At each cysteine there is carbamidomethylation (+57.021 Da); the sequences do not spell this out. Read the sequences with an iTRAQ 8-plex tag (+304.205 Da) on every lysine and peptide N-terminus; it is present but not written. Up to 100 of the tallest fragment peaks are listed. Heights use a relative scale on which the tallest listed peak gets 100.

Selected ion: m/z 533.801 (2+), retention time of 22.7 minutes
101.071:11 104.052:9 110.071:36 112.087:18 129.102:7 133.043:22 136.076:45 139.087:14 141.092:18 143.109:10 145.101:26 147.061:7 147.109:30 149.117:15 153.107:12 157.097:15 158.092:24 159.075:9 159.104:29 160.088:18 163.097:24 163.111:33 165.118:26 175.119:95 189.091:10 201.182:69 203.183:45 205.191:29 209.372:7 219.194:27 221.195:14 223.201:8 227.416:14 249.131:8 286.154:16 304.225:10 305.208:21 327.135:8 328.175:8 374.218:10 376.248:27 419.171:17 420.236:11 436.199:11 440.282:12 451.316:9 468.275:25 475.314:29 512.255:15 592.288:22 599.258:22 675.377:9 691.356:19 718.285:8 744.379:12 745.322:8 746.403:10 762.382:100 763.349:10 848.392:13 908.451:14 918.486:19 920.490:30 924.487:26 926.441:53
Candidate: AVMSAQR
Chance of being right: 75%
Explained peaks: y1 (175.119) | b2 (475.314) | b1 (376.248) | y1-NH3 (158.092) | y5 (592.288) | y6 (691.356) | immonium R-NH3 (112.087) | y2-NH3 (286.154) | immonium Q (101.071) | b5-H2O (746.403) | y3 (374.218) | b4-H2O (675.377) | immonium M (104.052)

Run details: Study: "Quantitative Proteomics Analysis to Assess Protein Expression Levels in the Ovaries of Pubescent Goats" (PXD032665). The sample comes from Capra hircus. Sample conditions: strain: Anhui white goat; material: ovary; itraq mix: prepubertal and pubertal ovaries. Proteins were cut into peptides with trypsin. Spectrometer: Q Exactive HF.